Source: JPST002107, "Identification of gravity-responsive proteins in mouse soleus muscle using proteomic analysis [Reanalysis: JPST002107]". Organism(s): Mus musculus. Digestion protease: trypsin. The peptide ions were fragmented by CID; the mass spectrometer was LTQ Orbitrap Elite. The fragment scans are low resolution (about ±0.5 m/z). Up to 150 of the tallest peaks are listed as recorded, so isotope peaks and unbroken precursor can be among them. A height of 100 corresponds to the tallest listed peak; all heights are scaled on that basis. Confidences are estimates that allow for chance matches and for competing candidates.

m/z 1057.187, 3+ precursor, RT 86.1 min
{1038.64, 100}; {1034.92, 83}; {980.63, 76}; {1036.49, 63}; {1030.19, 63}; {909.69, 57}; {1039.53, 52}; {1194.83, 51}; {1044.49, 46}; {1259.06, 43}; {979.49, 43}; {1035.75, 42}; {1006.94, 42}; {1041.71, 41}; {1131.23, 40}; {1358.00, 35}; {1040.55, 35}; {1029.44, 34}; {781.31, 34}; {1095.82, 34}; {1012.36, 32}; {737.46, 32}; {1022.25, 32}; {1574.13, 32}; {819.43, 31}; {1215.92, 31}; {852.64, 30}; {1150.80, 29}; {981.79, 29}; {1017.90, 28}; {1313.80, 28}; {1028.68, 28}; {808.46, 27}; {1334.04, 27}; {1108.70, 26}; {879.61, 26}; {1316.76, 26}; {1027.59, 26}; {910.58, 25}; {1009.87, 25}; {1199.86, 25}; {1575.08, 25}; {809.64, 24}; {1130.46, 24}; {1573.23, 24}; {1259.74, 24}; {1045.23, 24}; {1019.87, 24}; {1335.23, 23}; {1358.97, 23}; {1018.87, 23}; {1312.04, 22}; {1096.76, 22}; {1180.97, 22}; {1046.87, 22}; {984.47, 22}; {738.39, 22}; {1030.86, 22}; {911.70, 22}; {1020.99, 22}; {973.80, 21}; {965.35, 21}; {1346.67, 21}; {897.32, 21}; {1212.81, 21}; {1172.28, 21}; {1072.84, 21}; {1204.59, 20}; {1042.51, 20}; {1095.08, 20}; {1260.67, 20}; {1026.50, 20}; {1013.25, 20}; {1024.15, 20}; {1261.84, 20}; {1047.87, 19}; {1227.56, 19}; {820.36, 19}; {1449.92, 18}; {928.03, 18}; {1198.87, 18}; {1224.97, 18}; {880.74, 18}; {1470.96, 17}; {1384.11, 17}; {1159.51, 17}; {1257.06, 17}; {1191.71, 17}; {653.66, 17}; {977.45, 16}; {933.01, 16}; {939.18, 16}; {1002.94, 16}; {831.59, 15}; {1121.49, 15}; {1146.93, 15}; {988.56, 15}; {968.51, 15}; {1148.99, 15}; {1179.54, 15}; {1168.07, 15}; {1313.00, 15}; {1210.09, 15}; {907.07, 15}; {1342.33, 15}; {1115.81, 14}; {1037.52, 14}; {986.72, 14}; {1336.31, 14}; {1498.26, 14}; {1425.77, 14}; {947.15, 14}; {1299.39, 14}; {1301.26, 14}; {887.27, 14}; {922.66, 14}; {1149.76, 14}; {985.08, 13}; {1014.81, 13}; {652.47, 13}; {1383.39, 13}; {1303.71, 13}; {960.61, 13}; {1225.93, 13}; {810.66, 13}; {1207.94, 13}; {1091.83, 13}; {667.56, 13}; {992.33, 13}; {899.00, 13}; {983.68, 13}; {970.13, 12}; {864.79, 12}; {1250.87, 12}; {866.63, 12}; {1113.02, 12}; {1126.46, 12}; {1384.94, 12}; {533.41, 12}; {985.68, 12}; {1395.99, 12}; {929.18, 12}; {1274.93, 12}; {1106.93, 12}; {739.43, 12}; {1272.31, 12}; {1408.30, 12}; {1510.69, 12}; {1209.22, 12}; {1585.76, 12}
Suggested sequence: Q(deam)GEEFEQKIGQPTLLLYVDAGAETM(ox)TQR
P(correct): 0.60
Close rivals: QGEEFEQ(deam)KIGQPTLLLYVDAGAETM(ox)TQR (confidence 0.15); QGEEFEQKIGQPTLLLYVDAGAETM(ox)TQR at M+1 (confidence 0.15)
Source protein: Adenylate kinase isoenzyme 1 (Ak1, Q9R0Y5)
Assigned peaks (top candidate): y9 (980.63); y8 (909.69); y11 (1194.83); b20(2+) (1131.23); y12 (1358.00); b18-H2O(2+) (1029.44); y6 (781.31); y10 or b19(2+) (1095.82); y18(2+) (1012.36); b13(2+) (737.46); y7 (852.64); y9 M+1 (981.79); y8 M+1 (910.58); y12 M+1 (1358.97); y13 (1470.96); b25(2+) (1384.11); y5 (652.47)